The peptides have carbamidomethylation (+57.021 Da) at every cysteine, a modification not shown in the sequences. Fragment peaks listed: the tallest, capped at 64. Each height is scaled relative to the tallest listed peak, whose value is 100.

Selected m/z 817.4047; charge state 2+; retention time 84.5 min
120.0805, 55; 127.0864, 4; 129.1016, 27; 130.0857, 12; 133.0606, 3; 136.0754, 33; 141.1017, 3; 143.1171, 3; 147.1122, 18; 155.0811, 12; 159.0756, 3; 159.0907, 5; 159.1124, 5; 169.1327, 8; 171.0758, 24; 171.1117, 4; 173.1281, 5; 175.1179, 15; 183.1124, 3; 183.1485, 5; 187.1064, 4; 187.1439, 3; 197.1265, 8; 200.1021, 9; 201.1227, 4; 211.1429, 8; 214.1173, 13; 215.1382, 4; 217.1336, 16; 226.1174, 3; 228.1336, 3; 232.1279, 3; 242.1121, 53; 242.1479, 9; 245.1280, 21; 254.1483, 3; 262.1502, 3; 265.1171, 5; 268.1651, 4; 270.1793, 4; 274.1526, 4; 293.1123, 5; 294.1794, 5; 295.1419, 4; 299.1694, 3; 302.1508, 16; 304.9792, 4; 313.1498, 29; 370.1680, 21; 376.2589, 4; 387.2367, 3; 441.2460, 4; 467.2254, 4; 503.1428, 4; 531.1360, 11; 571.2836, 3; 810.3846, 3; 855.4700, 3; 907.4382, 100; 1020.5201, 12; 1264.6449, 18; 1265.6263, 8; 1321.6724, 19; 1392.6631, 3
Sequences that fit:
1) (ac)-AGAAGPFLPGSAFWSR - 99%
Modifications: acetylation on the N-terminus
Calculated monoisotopic mass: 1632.8049 Da
Explained intensity: 67%
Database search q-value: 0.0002
Stretches of unproven order: A1-G2, G10-W14
What each peak is: Imm-F 120.08; internal GP-CO 127.09; internal GP 155.08; internal SA 159.08; Imm-W 159.09; b2 171.08; y1 175.12; internal LP-CO 183.15; internal GAA 200.10; internal LP 211.14; a3 214.12; internal PF-CO 217.13; internal AGP 226.12; b3 242.11; internal PF 245.13; y2 262.15; internal LPG 268.17; b4-H2O 295.14; internal GPF 302.15; b4 313.15; b5 370.17; b6 467.23; y7 810.38; y8 907.44; y9 1020.52; y11 1264.64; y12 1321.67

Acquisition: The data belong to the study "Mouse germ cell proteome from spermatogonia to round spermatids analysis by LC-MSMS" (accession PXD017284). The material is from Mus musculus. Sample details: material: male germ cells; fraction: fraction 5. Proteolytic enzyme: trypsin. Instrument: Q Exactive HF; fragmentation: HCD.